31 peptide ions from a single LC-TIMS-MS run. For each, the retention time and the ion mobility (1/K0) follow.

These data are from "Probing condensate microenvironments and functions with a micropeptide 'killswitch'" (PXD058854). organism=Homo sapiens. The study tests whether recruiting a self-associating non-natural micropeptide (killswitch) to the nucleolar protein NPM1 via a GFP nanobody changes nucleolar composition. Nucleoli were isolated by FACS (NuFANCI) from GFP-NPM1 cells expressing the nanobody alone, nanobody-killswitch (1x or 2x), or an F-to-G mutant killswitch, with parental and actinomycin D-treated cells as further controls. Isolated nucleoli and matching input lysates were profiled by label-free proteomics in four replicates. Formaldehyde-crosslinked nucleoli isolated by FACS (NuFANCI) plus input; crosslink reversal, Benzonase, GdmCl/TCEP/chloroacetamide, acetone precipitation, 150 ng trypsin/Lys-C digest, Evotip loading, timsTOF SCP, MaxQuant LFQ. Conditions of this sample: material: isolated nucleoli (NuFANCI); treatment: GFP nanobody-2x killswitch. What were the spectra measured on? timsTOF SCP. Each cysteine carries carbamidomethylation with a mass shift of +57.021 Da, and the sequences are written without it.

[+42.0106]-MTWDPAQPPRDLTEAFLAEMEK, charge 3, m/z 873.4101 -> 1/K0 1.059, RT 36.2 min
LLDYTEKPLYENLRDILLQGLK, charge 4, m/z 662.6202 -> 1/K0 0.894, RT 60.5 min
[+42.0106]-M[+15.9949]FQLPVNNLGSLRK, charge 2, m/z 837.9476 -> 1/K0 1.102, RT 46.2 min
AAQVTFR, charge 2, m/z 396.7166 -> 1/K0 0.701, RT 17.6 min
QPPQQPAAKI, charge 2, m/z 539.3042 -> 1/K0 0.845, RT 18.1 min
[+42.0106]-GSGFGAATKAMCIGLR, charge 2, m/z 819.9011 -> 1/K0 1.047, RT 34.3 min
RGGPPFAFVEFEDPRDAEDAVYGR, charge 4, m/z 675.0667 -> 1/K0 0.944, RT 46.7 min
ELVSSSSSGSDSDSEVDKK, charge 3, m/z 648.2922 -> 1/K0 0.863, RT 13.7 min
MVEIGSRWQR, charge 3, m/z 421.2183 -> 1/K0 0.760, RT 25.0 min
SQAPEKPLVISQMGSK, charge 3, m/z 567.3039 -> 1/K0 0.782, RT 26.8 min
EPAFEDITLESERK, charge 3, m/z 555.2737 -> 1/K0 0.823, RT 33.6 min
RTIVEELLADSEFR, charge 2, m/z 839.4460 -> 1/K0 1.067, RT 53.5 min
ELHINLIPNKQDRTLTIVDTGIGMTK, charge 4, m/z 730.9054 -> 1/K0 0.945, RT 44.7 min
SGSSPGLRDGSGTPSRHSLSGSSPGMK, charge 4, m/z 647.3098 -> 1/K0 0.904, RT 16.0 min
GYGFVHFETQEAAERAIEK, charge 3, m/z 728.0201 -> 1/K0 0.951, RT 35.0 min
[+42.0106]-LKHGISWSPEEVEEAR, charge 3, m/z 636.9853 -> 1/K0 0.899, RT 36.7 min
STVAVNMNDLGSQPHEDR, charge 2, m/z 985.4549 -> 1/K0 1.146, RT 28.1 min
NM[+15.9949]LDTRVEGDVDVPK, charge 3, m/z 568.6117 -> 1/K0 0.835, RT 26.0 min
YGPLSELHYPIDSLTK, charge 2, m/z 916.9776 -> 1/K0 1.135, RT 44.5 min
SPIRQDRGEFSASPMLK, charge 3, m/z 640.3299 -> 1/K0 0.896, RT 26.4 min
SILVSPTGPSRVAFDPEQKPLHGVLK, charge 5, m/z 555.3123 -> 1/K0 0.830, RT 38.6 min
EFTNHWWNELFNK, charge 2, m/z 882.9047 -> 1/K0 1.084, RT 49.6 min
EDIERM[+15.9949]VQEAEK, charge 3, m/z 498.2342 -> 1/K0 0.749, RT 31.4 min
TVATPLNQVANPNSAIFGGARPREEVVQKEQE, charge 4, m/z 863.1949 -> 1/K0 1.016, RT 38.6 min
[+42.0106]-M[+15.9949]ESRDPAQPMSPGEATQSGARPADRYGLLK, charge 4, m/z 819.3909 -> 1/K0 1.013, RT 29.8 min
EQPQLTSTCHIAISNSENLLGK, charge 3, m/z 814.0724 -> 1/K0 0.940, RT 37.9 min
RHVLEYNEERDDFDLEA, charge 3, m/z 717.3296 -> 1/K0 0.873, RT 31.6 min
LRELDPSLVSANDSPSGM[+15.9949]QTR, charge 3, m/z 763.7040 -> 1/K0 0.891, RT 29.7 min
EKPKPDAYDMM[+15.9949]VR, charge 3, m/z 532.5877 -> 1/K0 0.823, RT 17.5 min
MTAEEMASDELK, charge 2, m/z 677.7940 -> 1/K0 0.958, RT 29.9 min
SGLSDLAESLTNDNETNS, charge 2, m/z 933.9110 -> 1/K0 1.110, RT 44.5 min